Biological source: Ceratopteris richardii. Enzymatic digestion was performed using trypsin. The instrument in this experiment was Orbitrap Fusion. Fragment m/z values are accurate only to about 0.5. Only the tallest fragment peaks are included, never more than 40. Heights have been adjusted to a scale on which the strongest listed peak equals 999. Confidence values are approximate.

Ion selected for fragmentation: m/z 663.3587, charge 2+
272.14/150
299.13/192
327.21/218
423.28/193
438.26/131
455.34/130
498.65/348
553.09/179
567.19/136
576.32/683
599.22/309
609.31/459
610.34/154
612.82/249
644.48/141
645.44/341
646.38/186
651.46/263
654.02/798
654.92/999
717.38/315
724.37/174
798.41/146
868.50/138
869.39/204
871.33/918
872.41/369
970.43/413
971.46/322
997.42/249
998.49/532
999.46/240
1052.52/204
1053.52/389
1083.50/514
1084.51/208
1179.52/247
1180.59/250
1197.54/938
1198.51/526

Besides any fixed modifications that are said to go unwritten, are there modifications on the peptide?
Negative.

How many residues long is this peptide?
11 residues long.

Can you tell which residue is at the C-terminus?
It is lysine (K).

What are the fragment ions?
y3 (423.28); y5 (609.31); y6 (724.37); y7 (871.33); y8 (970.43); y9 (1083.50); y10 (1197.54); y10(2+) (599.22); b4 (455.34); b6 (717.38); b10 (1179.52); y10-NH3 (1180.59); b4-NH3 (438.26); precursor-H2O(2+) (654.02); y5 13C (610.34); y7 13C (872.41); y8 13C (971.46); y9 13C (1084.51); y10 13C (1198.51)

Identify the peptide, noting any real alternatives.
KNLVFDGEYLK, probability 99%

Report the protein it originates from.
Red chlorophyll catabolite reductase (KP509_37G055000, A0A8T2Q886), residues 219 to 229 (other genes whose proteins hold it: 1).

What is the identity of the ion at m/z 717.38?
The identity of the m/z 717.38 peak is b6: the first 6 residues (KNLVFD), charge 1+.

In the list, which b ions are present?
b4, b6 and b10.

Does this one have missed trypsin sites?
1 (after K1).